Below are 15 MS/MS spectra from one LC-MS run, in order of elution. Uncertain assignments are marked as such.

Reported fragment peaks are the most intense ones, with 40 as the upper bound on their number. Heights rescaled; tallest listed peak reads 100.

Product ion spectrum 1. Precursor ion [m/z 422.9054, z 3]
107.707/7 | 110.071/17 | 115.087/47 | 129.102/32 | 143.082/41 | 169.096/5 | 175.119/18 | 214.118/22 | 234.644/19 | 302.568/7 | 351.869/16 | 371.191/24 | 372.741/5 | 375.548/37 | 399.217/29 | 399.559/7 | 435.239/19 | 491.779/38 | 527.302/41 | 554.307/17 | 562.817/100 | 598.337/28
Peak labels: none made
Top hit: not identified

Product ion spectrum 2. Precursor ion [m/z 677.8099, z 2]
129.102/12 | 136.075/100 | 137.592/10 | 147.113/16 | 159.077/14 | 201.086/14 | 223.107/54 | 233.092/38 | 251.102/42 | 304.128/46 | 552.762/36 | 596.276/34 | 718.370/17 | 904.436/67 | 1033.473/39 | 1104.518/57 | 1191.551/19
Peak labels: y1 +K (147.113) | y6 (718.370) | y8 +GE (904.436) | y9 +E (1033.473) | y10 +A (1104.518) | y10^2 (552.762) | y11 +S (1191.551) | y11^2 (596.276) | b2 +YS (251.102) | y1-18 (129.102) | b2-18 (233.092) | b3-18 (304.128) | a2 (223.107) | int SA (159.077) | int AE (201.086) | Imm-Y (136.075)
Top hit: YSAEGENED(me)AKK
Estimated probability: 50%
Also possible: YSAEGENE(me)DAKK, probability 25%; YSAEGENEDAK(me)K, probability 10%
The site of the modification is ambiguous.

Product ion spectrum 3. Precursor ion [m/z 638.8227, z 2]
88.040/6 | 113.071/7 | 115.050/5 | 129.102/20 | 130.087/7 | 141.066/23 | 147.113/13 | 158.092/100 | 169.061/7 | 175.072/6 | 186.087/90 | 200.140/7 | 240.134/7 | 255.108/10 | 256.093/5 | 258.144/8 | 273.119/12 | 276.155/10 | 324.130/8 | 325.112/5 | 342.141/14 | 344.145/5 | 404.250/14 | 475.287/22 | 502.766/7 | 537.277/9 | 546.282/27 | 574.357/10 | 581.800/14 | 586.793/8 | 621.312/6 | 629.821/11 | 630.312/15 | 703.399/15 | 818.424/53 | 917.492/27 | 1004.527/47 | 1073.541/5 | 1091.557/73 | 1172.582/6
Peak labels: none made
Top hit: unknown

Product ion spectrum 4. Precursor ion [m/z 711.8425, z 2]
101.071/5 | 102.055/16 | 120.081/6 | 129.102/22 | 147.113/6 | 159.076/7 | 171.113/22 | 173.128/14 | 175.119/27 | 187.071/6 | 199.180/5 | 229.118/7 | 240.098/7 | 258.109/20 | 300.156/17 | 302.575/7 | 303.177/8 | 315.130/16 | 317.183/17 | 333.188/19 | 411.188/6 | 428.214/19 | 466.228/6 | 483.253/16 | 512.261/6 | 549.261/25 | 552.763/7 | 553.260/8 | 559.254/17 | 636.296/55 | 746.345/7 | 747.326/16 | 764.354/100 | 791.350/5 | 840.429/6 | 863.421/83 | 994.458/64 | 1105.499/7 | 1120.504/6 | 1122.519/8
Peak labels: y1 +R (175.119) | y3 +GT (333.188) | y5 +SE (549.261) | y6 +S (636.296) | y7 +Q (764.354) | y8 +V (863.421) | y9 +M (994.458) | y10 +Q (1122.519) | b2 +LG (171.113) | b3 +E (300.156) | b4 +Q (428.214) | b5 +M (559.254) | y7-18 (746.345) | y7-17 (747.326) | y10-17 (1105.499) | y10-18^2 (552.763) | b4-17 (411.188) | int GT (159.076) | int GE (187.071) | int EQ-18 (240.098) | int EQ (258.109) | int GEQ (315.130) | Imm-Q (101.071) | Imm-E (102.055) | y10-18^2 iso1 (553.260)
Top hit: LGEQMVQSSEGTR at M+1
Estimated probability: 99%
Also possible: none
Chemical formula: C56H96N18O23S | Calculated mass: 1420.6616 Da | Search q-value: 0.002 | Order not fixed by the main ion series: L1-G2, S9-E10, G11-T12

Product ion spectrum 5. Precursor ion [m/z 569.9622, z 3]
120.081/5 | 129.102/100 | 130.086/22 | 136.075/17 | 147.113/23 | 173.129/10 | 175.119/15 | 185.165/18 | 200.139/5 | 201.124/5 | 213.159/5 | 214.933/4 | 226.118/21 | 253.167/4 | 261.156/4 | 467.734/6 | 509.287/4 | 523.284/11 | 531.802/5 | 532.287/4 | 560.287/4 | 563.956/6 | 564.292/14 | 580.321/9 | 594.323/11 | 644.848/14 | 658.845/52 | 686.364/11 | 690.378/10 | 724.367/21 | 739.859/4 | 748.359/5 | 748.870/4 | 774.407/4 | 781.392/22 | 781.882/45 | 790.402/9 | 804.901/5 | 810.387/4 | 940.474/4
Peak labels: y1 +K (147.113) | y2 +N (261.156) | y8^2 (467.734) | y12^2 (748.359) | y13^2 +I (804.901) | b2 +VI (213.159) | b6 (774.407) | b8^2 +KE(me) (523.284) | b10^2 +AA (594.323) | b11^2 +E (658.845) | b12^2 +M (724.367) | b13^2 +N (781.392) | y1-18 (129.102) | y1-17 (130.086) | y12-17^2 (739.859) | a2 (185.165) | prec-18^3 (563.956) | prec-17^3 (564.292) | Imm-F (120.081)
Top hit: VIERFEKE(me)AAEMNK
Estimated probability: 60%
Also possible: VIERFEK(me)EAAEMNK, probability 25%
The site of the modification is ambiguous.

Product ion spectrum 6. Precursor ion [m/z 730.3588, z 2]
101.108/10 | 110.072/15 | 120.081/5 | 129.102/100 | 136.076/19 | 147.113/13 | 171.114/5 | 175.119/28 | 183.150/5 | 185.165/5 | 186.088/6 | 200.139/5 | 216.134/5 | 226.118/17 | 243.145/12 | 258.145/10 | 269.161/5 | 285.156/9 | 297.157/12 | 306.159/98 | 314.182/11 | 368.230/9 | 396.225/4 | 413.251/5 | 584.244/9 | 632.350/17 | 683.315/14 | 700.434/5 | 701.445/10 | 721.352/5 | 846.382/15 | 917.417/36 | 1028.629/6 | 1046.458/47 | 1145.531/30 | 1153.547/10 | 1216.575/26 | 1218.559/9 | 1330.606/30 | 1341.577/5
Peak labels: y1 +R (175.119) | y2 +M (306.159) | y4 +YD (584.244) | y5 +V (683.315) | y6 +Y (846.382) | y7 +A (917.417) | y8 +E (1046.458) | y9 +V (1145.531) | y10 +A (1216.575) | y11 +N (1330.606) | b2 +KN (243.145) | b3 +A (314.182) | b4 +V (413.251) | b10 (1153.547) | b2-17 (226.118) | b3-17 (297.157) | b4-17 (396.225) | a1 (101.108) | prec-17^2 (721.352) | int AV (171.114) | int NA (186.088) | int NAV (285.156) | Imm-Y (136.076)
Top hit: KNAVEAYVYDMR at M+1
Estimated probability: 99%
Also possible: none
Chemical formula: C64H99N17O20S | Calculated mass: 1457.6973 Da | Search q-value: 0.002 | Order not fixed by the main ion series: Y9-D10

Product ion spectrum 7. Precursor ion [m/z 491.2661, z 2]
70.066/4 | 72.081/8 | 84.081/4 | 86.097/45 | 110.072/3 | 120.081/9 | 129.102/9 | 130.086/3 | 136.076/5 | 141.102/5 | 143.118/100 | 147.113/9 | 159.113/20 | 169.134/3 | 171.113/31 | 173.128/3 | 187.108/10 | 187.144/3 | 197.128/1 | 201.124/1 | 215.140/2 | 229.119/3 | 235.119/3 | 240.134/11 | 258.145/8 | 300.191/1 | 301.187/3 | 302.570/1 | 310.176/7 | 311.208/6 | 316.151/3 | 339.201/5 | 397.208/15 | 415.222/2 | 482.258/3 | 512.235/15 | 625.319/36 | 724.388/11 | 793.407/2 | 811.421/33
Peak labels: none made
Top hit: no reliable match

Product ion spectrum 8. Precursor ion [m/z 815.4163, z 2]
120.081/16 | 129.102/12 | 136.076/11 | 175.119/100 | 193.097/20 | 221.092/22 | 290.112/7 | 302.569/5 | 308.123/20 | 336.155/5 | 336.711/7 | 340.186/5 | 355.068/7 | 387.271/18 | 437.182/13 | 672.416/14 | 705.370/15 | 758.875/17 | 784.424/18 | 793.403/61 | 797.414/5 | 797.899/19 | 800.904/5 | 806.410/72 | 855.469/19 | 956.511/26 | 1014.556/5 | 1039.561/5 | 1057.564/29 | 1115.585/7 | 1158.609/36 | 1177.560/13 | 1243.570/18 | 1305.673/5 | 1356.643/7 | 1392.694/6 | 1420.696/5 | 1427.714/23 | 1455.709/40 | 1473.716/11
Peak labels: y1 +R (175.119) | y3 +IV (387.271) | y5 +RE (672.416) | y12^2 (705.370) | b2 +GY (221.092) | b3 +S (308.123) | b12 (1356.643) | b13 +V (1455.709) | y6-17 (784.424) | y7-17 (855.469) | y8-17 (956.511) | y9-17 (1057.564) | y10-17 (1158.609) | y11-17 (1305.673) | b3-18 (290.112) | b4-18 (437.182) | a2 (193.097) | a13 (1427.714) | prec-18^2 (806.410) | int SFT (336.155) | Imm-F (120.081) | Imm-Y (136.076)
Top hit: GYSFTTTAEREIVR
Estimated probability: 90%
Also possible: none
Chemical formula: C71H112N20O24 | Calculated mass: 1628.8158 Da | Order not fixed by the main ion series: G1-Y2, F4-E9, R10-E11

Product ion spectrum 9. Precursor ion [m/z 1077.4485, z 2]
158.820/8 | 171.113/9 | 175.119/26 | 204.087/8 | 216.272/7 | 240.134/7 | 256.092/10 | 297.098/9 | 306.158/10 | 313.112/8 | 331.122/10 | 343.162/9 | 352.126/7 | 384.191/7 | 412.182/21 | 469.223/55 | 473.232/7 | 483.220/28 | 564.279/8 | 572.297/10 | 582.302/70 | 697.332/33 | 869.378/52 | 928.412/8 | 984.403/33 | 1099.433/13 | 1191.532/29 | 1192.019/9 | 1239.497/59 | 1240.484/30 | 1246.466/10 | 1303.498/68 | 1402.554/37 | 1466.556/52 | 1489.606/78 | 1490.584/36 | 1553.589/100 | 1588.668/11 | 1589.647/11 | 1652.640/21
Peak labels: y1 +R (175.119) | y2 +M (306.158) | y3 +Y (469.223) | y4 +I (582.302) | y5 +D (697.332) | y7 +GD (869.378) | y8 +D (984.403) | y9 +D (1099.433) | y10 +M(ox) (1246.466) | y11 +G (1303.498) | y12 +Y (1466.556) | y13 +S (1553.589) | y14 +V (1652.640) | b2 +GI (171.113) | b4 +GD (343.162) | y11-64 (1239.497) | y12-64 (1402.554) | b6-18 (483.220) | int GDGT (331.122)
Top hit: GIGDGTVSYGM(ox)DDGDDIYMR at M+1
Estimated probability: 99%
Also possible: none
Chemical formula: C88H133N23O36S2 | Calculated mass: 2151.8725 Da | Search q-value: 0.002 | Order not fixed by the main ion series: G1-I2, G3-D4, G5-T6, G14-D15

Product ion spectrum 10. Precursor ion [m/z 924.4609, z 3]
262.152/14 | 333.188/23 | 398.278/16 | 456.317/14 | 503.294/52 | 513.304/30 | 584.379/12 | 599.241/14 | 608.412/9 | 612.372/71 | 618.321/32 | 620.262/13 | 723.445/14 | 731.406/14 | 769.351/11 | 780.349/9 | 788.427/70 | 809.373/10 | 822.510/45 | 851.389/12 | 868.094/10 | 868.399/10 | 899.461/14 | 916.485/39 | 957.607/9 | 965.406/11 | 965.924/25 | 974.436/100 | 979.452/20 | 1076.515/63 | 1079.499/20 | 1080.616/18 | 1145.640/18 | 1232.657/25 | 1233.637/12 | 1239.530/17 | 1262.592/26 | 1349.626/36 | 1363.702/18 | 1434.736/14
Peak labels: y2 +SR (262.152) | y3 +A (333.188) | y5 +GL (503.294) | y6 +D (618.321) | y7 +L (731.406) | y8 +G (788.427) | y9 +Q (916.485) | y10 +C(cam) (1076.515) | y11 +W (1262.592) | y12 +S (1349.626) | y18^2 (974.436) | y20^2 +PL (1079.499) | b5 (513.304) | b6 +V (612.372) | b8 +PL (822.510) | y9-17 (899.461) | y18-17^2 (965.924) | a6 (584.379) | int KGLV (398.278) | int PGSNNE (599.241)
Top hit: VDKGLVPLPGSNNESWC(cam)QGLDGLASR at M+2
Estimated probability: 99%
Also possible: none
Chemical formula: C118H189N35O40S | Calculated mass: 2768.3552 Da | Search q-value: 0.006 | Order not fixed by the main ion series: V1-L5, P7-L8, P9-E14, G22-L23, S25-R26

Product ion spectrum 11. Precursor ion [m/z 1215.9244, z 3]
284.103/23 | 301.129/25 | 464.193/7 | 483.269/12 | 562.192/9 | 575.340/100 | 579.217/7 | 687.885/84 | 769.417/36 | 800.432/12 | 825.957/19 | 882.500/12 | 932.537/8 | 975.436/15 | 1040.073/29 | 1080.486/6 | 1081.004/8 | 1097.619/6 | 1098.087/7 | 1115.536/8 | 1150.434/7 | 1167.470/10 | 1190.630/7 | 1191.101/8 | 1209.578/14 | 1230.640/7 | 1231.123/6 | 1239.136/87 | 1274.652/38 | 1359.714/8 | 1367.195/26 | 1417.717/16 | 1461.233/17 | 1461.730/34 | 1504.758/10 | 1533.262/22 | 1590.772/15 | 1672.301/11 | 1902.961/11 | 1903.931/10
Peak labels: y4 (575.340) | y7^2 +FKD (483.269) | y11^2 (687.885) | y12^2 +Y (769.417) | y13^2 +L (825.957) | y14^2 +I (882.500) | y17^2 +SEV (1040.073) | y20^2 +GED (1190.630) | y21^2 +P (1239.136) | y22^2 +A (1274.652) | y24^2 +GQ (1367.195) | y25^2 +T (1417.717) | y26^2 +S (1461.233) | y27^2 +S (1504.758) | y28^2 +G (1533.262) | y29^2 +D (1590.772) | y30^2 +Y (1672.301) | b2 +WN (301.129) | b3 +Y (464.193) | b4 +D (579.217) | b11 (1167.470) | y21-17^2 (1230.640) | b2-17 (284.103) | b4-17 (562.192) | b11-17 (1150.434) | prec-17^3 (1209.578) | y26^2 iso1 (1461.730)
Top hit: WNYDGSSTGQAPGEDSEVILYPQAIFKDPFRR at M+2
Estimated probability: 99%
Also possible: none
Chemical formula: C164H239N43O52 | Calculated mass: 3642.7379 Da | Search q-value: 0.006 | Order not fixed by the main ion series: W1-N2, G9-Q10, G13-D15, S16-V18, P22-I25, F26-D28, P29-R32

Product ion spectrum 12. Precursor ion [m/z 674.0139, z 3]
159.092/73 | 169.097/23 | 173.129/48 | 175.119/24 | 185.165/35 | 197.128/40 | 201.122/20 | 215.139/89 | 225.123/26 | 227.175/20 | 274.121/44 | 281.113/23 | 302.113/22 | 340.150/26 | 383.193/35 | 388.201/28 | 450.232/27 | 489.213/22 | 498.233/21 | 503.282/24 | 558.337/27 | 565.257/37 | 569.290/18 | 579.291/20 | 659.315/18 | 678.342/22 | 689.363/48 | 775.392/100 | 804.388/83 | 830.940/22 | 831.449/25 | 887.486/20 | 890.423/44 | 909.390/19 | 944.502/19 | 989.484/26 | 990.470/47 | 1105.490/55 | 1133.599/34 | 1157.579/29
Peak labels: y1 +R (175.119) | y5 (558.337) | y15^2 (830.940) | y16^2 +I (887.486)
Top hit: MN(deam)IDDGRVVSNFIAQALR
Estimated probability: 45%
Also possible: MNIDDGRVVSNFIAQALR at M+1, probability 5%; MNIDDGRVVSNFIAQAIR at M+1, probability 5%

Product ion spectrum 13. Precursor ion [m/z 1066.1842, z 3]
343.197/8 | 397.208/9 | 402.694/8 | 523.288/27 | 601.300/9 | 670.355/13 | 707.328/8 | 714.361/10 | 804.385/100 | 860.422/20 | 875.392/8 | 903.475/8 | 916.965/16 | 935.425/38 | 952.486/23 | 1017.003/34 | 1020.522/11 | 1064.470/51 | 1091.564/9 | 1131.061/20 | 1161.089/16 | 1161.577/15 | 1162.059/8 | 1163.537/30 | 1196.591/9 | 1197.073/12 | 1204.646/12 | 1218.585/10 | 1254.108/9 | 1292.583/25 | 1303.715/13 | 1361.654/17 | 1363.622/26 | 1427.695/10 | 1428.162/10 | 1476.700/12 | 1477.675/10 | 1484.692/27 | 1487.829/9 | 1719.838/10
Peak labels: y6 (707.328) | y7 +P (804.385) | y7^2 (402.694) | y8 +M (935.425) | y9 +E (1064.470) | y10 +V (1163.537) | y11 +E (1292.583) | y12 +A (1363.622) | y13 +L (1476.700) | y21^2 (1218.585) | y22^2 +A (1254.108) | y24^2 +SQ (1361.654) | y26^2 +DM (1484.692) | b3 +VKD (343.197) | b8 (875.392) | b15 (1719.838) | b15^2 (860.422) | b16^2 +L (916.965) | b17^2 +A (952.486) | b18^2 +E (1017.003) | b20^2 +VE (1131.061) | b21^2 +M (1196.591)
Top hit: VKDMSQADFGRLELELAEVEMPGLMAC(cam)R at M+1
Estimated probability: 50%
Also possible: VKDMSQADFGRLEIELAEVEMPGLMAC(cam)R at M+1, probability 50%
These differ only by I and L, which have the same mass.

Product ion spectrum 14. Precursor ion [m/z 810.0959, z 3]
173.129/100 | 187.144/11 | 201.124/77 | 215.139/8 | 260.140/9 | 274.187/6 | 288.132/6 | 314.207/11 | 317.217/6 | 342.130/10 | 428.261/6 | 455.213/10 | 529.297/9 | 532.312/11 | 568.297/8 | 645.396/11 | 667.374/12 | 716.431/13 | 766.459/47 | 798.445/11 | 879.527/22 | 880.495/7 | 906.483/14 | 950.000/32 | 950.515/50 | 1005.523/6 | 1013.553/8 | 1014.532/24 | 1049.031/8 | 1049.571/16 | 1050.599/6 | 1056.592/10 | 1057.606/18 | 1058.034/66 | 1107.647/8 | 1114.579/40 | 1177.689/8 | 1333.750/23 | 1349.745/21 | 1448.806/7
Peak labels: y3 +GLK (317.217) | y5 +SQ (532.312) | y6 +L (645.396) | y7 +A (716.431) | y9 +AY (950.515) | y11 +KV (1177.689) | y13 +GD (1349.745) | y14 +V (1448.806) | y15^2 +F (798.445) | b2 +SL (201.124) | b3 +L (314.207) | a2 (173.129)
Top hit: SLLGESNEFVGDKVAYALSQGLK at M+3
Estimated probability: 98%
Also possible: none
Chemical formula: C108H173N27O36 | Calculated mass: 2424.2537 Da | Order not fixed by the main ion series: S1-L2, G4-E8, G11-D12, K13-V14, A15-Y16, S19-Q20, G21-K23

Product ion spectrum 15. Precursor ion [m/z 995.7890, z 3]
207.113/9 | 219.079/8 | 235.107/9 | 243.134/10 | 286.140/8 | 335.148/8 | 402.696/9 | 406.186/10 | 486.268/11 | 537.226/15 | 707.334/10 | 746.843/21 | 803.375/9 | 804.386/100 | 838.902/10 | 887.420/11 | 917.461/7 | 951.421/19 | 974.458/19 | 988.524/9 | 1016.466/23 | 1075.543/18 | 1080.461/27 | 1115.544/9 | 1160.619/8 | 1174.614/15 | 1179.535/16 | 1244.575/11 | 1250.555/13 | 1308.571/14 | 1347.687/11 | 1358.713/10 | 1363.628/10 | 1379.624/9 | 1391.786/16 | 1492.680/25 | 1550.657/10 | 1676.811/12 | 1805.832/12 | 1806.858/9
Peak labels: y2 +C(cam)R (335.148) | y3 +A (406.186) | y4 +M (537.226) | y6 +GL (707.334) | y7 +P (804.386) | y7^2 (402.696) | y8 +M(ox) (951.421) | y9 +E (1080.461) | y10 +V (1179.535) | y11 +E (1308.571) | y12 +A (1379.624) | b11 (1250.555) | b12 +L (1363.628) | b13 +E (1492.680) | b13^2 (746.843) | b14^2 +L (803.375) | b15 +A (1676.811) | b15^2 (838.902) | b16 +E (1805.832) | y8-64 (887.420) | y9-64 (1016.466) | y11-64 (1244.575) | a2 (219.079) | int LE (243.134)
Top hit: DMSQADFGRLELELAEVEM(ox)PGLMAC(cam)R at M+1
Estimated probability: 50%
Also possible: DMSQADFGRLEIELAEVEM(ox)PGLMAC(cam)R at M+1, probability 50%
These differ only by I and L, which have the same mass.

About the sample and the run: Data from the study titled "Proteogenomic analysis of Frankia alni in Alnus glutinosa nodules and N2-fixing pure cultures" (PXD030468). Proteogenomic comparison of the nitrogen-fixing actinobacterium Frankia alni in symbiosis (Alnus glutinosa root nodules, 21 days after inoculation) with nitrogen-replete pure cultures grown on propionate and ammonium. Proteins were quantified by spectral counting to find those more or less abundant in nodules. Pellets lysed in LDS buffer with bead-beating, short SDS-PAGE, single-band in-gel reduction, iodoacetamide alkylation and trypsin digestion. NanoLC C18 60 min gradient on a Q Exactive HF, Top20 data-dependent acquisition, spectral counting. Experimental condition: organism: Frankia alni; strain: ACN14a. The peptides result from digestion with trypsin. What were the spectra measured on? Q Exactive HF.